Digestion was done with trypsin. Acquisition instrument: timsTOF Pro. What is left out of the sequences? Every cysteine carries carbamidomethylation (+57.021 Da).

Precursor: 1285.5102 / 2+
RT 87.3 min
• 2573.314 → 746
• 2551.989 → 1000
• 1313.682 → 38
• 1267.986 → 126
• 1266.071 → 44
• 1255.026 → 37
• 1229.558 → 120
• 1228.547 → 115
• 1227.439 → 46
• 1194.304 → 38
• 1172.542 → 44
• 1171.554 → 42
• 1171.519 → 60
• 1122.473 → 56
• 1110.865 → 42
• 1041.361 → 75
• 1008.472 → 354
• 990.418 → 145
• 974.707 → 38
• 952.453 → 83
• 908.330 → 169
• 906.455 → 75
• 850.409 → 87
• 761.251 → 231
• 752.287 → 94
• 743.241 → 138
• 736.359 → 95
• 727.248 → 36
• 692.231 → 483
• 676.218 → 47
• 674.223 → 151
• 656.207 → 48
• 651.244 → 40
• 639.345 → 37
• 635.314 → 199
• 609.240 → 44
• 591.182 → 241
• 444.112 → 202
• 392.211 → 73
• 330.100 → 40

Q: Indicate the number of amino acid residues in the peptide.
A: 23 amino acid residues.

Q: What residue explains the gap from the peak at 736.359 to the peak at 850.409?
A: Observed difference: 114.050. Matching residue: asparagine (N). Residue mass: 114.043.

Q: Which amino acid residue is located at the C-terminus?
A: Lysine [K].

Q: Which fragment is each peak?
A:
392.21 → y(4)
635.31 → y(6)
736.36 → y(7)
850.41 → y(8)
1008.47 → y(10)
1171.55 → y(11)
1228.55 → y(12)
990.42 → y(18)^2
444.11 → b(4)
591.18 → b(5)
692.23 → b(6)
1041.36 → b(9)
1227.44 → b(10)
674.22 → b(6)-H2O
761.25 → b(7)-H2O
908.33 → b(8)-H2O
1229.56 → y(12) isotope

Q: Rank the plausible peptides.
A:
- [Gln->pyro-Glu]-QCGDFTSFDWDGYGTNTGWSASK - very high, 99%

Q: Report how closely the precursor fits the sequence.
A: Expected m/z 1285.5137; deviation -2.7 ppm.